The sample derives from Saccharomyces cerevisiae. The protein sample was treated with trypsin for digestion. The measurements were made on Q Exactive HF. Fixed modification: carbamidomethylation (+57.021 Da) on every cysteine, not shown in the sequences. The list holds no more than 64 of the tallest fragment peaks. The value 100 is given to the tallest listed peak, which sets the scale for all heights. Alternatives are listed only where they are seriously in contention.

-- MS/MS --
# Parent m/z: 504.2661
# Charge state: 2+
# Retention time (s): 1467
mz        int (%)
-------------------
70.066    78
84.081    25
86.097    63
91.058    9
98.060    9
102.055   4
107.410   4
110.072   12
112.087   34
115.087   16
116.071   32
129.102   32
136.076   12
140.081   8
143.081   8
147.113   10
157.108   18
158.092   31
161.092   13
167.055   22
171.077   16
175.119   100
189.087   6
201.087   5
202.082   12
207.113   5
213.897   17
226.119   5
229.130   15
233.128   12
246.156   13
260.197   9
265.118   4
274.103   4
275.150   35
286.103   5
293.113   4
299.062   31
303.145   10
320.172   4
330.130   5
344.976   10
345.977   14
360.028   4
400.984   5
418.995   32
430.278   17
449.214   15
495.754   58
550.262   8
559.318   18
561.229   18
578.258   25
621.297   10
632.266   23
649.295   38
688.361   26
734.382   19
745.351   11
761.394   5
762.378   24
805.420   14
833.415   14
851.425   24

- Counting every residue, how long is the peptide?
  The peptide is 8 residues long.

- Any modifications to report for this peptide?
  No reportable modification.

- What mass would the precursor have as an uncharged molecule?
  1006.518 Da = 2 × (m/z − 1.00728).

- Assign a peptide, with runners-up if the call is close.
  RYEEAIAR
Assignment confidence: confident

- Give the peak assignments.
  {"86.097": "imm(L/I)", "102.055": "imm(E)", "112.087": "imm(R-NH3)", "136.076": "imm(Y)", "157.108": "y1-H2O", "158.092": "y1-NH3", "175.119": "y1", "201.087": "internal EA", "229.130": "y2-NH3", "246.156": "y2", "265.118": "internal YE-CO", "293.113": "internal YE", "303.145": "b2-NH3", "320.172": "b2", "330.130": "internal EEA", "430.278": "y4", "449.214": "b3", "495.754": "p-NH3++", "550.262": "a4", "559.318": "y5", "561.229": "b4-NH3", "578.258": "b4", "621.297": "a5", "632.266": "b5-NH3", "649.295": "b5", "688.361": "y6", "734.382": "a6", "745.351": "b6-NH3", "762.378": "b6", "805.420": "a7", "833.415": "b7", "851.425": "y7"}

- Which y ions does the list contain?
  y1, y2, y4, y5, y6 and y7.

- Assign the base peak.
  m/z 175.119 represents y1, namely the last residue (R), charge 1+.

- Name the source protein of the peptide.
  Eukaryotic translation initiation factor 3 subunit A (RPG1, P38249), residues 826 to 833.